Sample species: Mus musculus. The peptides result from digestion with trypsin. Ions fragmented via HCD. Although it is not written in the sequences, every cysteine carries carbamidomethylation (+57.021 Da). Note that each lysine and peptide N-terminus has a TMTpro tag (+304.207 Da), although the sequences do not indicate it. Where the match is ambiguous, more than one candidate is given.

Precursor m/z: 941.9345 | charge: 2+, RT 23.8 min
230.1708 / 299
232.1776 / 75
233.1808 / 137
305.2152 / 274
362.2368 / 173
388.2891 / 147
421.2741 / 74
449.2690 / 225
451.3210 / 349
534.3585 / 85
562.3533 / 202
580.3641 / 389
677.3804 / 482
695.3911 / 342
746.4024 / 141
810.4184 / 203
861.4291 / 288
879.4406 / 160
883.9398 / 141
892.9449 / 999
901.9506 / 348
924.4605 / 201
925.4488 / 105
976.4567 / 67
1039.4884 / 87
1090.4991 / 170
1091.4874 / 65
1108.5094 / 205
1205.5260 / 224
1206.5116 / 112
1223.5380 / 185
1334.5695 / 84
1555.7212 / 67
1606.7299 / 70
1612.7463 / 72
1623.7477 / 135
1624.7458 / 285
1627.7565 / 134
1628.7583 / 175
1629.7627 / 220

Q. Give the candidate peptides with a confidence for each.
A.
1. GSLDS(ph)DNDDEK (almost certain)

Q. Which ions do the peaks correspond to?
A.
305.22	cleaved tag
362.24	b1
421.27	a2
449.27	b2
451.32	y1
534.36	a3
562.35	b3
580.36	y2
677.38	b4
695.39	y3
746.40	b5-H3PO4
810.42	y4
861.43	b6-H3PO4
892.94	parent-H3PO4^2+
924.46	y5
1039.49	y6
1090.50	b8-H3PO4
1108.51	y7-H3PO4
1205.53	b9-H3PO4
1223.54	y8-H3PO4
1334.57	b10-H3PO4